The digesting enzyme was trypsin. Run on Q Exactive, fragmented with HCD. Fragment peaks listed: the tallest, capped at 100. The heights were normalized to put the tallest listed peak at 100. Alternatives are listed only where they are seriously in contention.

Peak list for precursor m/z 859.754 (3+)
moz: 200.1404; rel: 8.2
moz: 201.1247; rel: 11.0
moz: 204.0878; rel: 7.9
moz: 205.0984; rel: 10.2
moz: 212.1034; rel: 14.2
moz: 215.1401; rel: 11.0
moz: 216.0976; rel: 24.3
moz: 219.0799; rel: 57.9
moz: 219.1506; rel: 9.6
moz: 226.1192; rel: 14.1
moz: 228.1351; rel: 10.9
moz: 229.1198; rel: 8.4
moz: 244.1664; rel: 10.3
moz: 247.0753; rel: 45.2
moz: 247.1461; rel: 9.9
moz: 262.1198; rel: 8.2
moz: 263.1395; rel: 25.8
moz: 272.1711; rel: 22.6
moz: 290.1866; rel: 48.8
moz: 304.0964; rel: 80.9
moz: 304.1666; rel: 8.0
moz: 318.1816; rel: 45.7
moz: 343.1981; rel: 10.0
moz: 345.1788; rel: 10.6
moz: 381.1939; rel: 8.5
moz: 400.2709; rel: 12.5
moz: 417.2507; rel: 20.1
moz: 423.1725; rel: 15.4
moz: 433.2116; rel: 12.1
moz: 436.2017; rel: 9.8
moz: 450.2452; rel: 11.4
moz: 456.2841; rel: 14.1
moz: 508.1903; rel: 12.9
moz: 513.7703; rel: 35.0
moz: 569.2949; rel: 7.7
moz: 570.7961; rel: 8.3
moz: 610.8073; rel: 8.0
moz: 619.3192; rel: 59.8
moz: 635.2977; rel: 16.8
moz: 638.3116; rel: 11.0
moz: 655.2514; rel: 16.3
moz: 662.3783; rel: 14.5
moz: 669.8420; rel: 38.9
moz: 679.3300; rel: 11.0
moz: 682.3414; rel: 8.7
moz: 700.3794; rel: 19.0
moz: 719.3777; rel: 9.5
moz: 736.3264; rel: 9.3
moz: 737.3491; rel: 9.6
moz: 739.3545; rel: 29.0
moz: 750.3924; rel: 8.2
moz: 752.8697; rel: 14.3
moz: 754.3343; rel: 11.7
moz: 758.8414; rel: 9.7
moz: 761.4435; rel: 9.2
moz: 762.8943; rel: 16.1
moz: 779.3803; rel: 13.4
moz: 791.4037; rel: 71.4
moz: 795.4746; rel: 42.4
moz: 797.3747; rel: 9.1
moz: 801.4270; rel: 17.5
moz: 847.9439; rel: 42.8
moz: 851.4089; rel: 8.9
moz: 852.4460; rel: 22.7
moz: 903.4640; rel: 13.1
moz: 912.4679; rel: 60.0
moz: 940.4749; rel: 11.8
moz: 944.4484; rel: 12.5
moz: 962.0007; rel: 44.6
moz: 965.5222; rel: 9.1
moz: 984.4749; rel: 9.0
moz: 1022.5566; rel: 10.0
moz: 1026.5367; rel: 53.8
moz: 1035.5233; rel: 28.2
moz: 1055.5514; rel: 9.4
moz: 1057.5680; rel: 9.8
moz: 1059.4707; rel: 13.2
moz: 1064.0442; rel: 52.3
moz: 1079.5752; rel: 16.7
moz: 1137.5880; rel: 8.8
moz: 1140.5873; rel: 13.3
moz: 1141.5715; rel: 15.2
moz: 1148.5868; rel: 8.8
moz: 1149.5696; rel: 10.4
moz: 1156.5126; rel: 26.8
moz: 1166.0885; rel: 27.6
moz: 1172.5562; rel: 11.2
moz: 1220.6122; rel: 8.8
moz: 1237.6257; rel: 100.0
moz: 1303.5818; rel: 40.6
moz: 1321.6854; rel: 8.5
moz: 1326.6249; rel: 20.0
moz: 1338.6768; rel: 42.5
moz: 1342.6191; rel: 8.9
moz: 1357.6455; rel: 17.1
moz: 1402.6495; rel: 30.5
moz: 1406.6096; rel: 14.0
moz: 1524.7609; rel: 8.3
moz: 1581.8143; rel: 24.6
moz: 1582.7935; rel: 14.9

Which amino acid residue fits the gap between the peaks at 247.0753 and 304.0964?
Observed difference: 57.0211. Matching residue: glycine (G). Residue mass: 57.0215.

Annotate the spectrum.
y11+	1237.6257
b3+	304.0964
y15++	791.4037
y17++	912.4679
y11++	619.3192
a2+	219.0799
y9+	1026.5367
y20++	1064.0442
b2+	247.0753
y18++	962.0007
y16++	847.9439
y12+	1338.6768
y12++	669.8420
y9++	513.7703
y19++	1035.5233
y22++	1166.0885
y15+	1581.8143
y2+	272.1711
y6+	700.3794
y7+	801.4270
b6+	655.2514
y14++	762.8943
internal PN	212.1034
internal PQ	226.1192
y10+	1140.5873
y17-H2O++	903.4640
b5+	508.1903
y3+	400.2709
internal GFVE	433.2116
b7+	754.3343
internal VT	201.1247
internal GSVT	345.1788
internal GF	205.0984
internal FV	247.1461
internal FV-CO	219.1506
y13++	719.3777
y20-NH3++	1055.5514
b7-H2O+	736.3264
y11-NH3+	1220.6122
y21++	1137.5880
internal VE	229.1198
y14+	1524.7609
y10++	570.7961
internal GFG	262.1198
internal GFV	304.1666
y11-NH3++	610.8073

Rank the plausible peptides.
DMGFGFVEIGSVTPNPQTGNEKPR (firm)